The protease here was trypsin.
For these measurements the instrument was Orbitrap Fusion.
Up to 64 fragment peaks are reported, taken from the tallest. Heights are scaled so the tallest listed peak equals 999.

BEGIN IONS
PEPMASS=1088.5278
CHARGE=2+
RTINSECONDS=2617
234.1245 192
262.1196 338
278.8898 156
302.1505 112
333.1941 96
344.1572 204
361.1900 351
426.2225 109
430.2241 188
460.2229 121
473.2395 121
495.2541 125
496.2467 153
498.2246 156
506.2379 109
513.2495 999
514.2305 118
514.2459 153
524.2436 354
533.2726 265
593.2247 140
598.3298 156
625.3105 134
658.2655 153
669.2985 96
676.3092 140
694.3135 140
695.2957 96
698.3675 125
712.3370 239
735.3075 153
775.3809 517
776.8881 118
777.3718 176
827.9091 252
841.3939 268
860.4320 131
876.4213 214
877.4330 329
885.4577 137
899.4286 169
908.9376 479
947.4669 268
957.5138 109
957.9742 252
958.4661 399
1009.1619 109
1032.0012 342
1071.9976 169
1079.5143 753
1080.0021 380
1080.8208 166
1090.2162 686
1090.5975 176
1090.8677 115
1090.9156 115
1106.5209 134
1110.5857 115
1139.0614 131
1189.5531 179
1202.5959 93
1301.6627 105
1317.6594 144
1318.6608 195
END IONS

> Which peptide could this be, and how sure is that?
NFVYTSFQELATYVSHNR (0.99)

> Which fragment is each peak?
513.25,y4
1079.51,prec-H2O++
775.38,y6
1080.00,prec-NH3++
524.24,b4
361.19,b3
262.12,b2
841.39,b7-H2O
947.47,y8
957.97,y16++
712.34,b6
876.42,y7
344.16,b3-NH3
1318.66,y11 isotope
234.12,a2
899.43,y15-H2O++
1317.66,y11
694.31,b6-H2O
625.31,b5
426.22,y3
506.24,b4-H2O
333.19,a3
695.30,b6-NH3

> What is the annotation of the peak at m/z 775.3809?
The ion at m/z 775.3809 is y6, corresponding to the last 6 residues (YVSHNR), charge 1+.